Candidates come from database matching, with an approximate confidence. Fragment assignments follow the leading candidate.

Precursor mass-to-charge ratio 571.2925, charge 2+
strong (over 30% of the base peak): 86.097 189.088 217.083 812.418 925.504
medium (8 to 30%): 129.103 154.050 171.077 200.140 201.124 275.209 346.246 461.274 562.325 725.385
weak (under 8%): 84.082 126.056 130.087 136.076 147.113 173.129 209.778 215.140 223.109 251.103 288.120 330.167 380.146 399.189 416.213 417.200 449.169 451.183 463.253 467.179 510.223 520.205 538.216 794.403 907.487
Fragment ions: 147.113 is y1 +K, 275.209 is y2 +K, 346.246 is y3 +A, 461.274 is y4 +D, 562.325 is y5 +T, 725.385 is y6 +Y, 812.418 is y7 +S, 925.504 is y8 +I, 463.253 is y8 2+, 217.083 is b2 +SE, 330.167 is b3 +I, 417.200 is b4 +S, 129.103 is y1-H2O, 130.087 is y1-NH3, 794.403 is y7-H2O, 907.487 is y8-H2O, 399.189 is b4-H2O, 189.088 is a2, 173.129 is int. IS-CO, 200.140 is int. AK, 201.124 is int. IS, 223.109 is int. SY-CO, 251.103 is int. SY, 288.120 is int. TDA, 380.146 is int. YTD, 416.213 is int. TDAK, 451.183 is int. YTDA, 467.179 is int. SYTD, 84.082 is immonium K-NH3, 86.097 is immonium L/I, 136.076 is immonium Y
Putative IDs:
1. SEISYTDAKK | 0.99
Theoretical neutral mass: 1140.5663 Da
Share of listed intensity explained: 90%
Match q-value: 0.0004
Observed mass: 1140.570 Da

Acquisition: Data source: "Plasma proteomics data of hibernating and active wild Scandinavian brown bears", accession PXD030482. Material from Ursus arctos arctos was analysed. Sample conditions: material: blood plasma (EDTA); extract: 50K MWCO filter permeate. Enzyme: trypsin. Note that the data were acquired on Q Exactive HF with HCD fragmentation.